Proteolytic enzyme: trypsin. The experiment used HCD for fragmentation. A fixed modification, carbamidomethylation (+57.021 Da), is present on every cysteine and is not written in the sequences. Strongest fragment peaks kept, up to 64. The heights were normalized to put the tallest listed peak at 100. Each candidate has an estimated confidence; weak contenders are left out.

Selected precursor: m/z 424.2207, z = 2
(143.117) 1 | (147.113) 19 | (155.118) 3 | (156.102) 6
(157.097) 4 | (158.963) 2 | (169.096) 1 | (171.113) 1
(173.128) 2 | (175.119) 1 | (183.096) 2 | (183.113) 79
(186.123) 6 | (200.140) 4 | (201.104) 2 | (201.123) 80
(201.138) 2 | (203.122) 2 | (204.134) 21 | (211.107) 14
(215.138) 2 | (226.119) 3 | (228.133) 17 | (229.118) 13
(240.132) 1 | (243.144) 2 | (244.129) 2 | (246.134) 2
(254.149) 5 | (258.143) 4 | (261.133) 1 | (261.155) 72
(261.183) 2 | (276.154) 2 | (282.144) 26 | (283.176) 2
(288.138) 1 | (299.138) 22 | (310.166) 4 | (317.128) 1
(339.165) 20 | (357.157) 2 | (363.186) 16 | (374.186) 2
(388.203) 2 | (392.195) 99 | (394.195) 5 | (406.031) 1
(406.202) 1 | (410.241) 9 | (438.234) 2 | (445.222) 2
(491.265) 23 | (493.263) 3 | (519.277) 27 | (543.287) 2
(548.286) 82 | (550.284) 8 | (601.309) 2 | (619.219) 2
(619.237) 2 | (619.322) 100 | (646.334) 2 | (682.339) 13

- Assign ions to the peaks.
  y7 at 619.322 | y4 at 392.195 | y6 at 548.286 | a2 at 201.123 | y3 at 261.155 | b3-H2O at 282.144 | y5 at 491.265 | y2 at 204.134 | b4-H2O at 339.165 | y1 at 147.113 | int(VAG) at 228.133 | b2-H2O at 211.107 | b2 at 229.118 | y2-H2O at 186.123 | int(GV) at 157.097 | y7^2 at 310.166 | y3-H2O at 243.144 | b5-H2O at 438.234 | y4-H2O at 374.186 | y3-NH3 at 244.129 | y5^2 at 246.134 | int(VA-CO) at 143.117 | int(GVM) at 288.138 | int(VA) at 171.113

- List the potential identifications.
  EVAGVMGGK
Posterior probability: 0.99
Alternative assignments: nothing close

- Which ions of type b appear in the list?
  b2.

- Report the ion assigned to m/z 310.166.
  Assignment for m/z 310.166: y7^2, i.e. the last 7 residues (AGVMGGK), charge 2+.